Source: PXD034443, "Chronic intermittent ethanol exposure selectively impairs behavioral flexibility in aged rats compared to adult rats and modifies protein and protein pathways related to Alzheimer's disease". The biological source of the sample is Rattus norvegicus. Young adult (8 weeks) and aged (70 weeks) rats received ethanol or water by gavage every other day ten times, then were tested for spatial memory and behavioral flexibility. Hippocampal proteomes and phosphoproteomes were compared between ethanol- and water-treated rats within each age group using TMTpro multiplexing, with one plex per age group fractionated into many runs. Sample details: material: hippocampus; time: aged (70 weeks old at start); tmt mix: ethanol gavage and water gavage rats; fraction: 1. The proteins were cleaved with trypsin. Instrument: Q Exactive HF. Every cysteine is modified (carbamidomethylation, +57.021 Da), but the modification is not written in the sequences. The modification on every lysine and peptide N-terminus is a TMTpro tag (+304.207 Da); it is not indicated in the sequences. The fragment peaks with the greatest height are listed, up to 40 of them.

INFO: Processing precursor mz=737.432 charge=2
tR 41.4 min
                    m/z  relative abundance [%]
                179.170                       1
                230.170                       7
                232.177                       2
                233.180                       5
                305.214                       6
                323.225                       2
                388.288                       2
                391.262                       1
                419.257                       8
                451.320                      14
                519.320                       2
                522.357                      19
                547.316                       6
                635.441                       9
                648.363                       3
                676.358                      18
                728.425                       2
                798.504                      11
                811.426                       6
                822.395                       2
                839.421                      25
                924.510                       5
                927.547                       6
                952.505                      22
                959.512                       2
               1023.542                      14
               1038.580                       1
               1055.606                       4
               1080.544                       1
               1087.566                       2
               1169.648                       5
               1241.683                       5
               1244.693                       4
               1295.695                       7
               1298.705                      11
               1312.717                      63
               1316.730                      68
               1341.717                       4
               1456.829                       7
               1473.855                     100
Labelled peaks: precursor = 1473.855; b(4) = 839.421; b(5) = 952.505; y(2) = 522.357; b(3) = 676.358; b(6) = 1023.542; y(1) = 451.320; y(4) = 798.504; y(3) = 635.441; b(1) = 419.257; b(2) = 547.316; tag ion = 305.214; a(4) = 811.426; y(5) = 927.547; a(5) = 924.510; y(6) = 1055.606; a(3) = 648.363; precursor-H2O++ = 728.425; a(2) = 519.320; b(4)-NH3 = 822.395; y(6)-NH3 = 1038.580; a(1) = 391.262
Candidates:
1) NQEYIAK | 0.99
PTMs: only the fixed ones | Formula: C54[13C]14H110N12[15N]4O19 | Monoisotopic mass: 1472.8484 Da | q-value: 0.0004 | Residues whose order the peaks leave open: none